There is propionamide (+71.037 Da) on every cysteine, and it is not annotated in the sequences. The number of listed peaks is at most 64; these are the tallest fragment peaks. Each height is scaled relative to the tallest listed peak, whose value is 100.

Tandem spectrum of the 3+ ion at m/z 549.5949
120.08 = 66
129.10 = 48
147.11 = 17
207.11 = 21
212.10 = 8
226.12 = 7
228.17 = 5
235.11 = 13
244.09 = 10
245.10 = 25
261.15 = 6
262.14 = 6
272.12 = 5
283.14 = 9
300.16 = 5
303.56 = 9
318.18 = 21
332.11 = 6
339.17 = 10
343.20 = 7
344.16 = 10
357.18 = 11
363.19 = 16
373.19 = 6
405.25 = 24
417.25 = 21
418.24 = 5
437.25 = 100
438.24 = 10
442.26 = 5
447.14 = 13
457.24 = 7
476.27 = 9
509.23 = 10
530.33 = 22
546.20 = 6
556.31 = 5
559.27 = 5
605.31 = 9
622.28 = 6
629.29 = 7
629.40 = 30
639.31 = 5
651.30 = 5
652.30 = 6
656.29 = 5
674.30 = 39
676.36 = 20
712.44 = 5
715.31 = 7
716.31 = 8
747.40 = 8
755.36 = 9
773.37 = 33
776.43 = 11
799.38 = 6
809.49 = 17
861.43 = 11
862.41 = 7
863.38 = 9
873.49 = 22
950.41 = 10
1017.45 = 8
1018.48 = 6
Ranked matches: {"QDLPNAM[+15.9949]NAAEITDK": "99%"}
Mods: oxidation on M7; Elemental formula: C67H111N19O27S; Calculated mass: 1645.7618 Da; Precursor mass error: +0.7 ppm; Share of listed intensity explained: 21%; Bonds covered: 11 of 14; Measured neutral mass: 1645.763 Da
Explained peaks:
- 129.10: y1-H2O
- 676.36: y6
- 147.11: y1
- 363.19: y3
- 357.18: b3
- 861.43: y8
- 339.17: b3-H2O
- 244.09: b2
- 605.31: y5
- 476.27: y4
- 747.40: y7
- 622.28: b6-NH3
- 262.14: y2
- 639.31: b6
Another precursor seems to contribute: VKDSEDVPM[+15.9949]VLVGNK, charge 3, m/z 549.29; its peaks: b2 228.17, y2 261.15, y3 318.18, y4 417.25, y5 530.33, y6 629.40, b6 674.30, b7 773.37, y7 776.43, y8 873.49, b9 1017.45

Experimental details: The sample derives from Bos taurus. Experimental condition: strain: German Holstein; material: kidney cortex and medulla; medium: total mixed ration, 15% crude protein. The digesting enzyme was trypsin. The measurements were made on Q Exactive HF.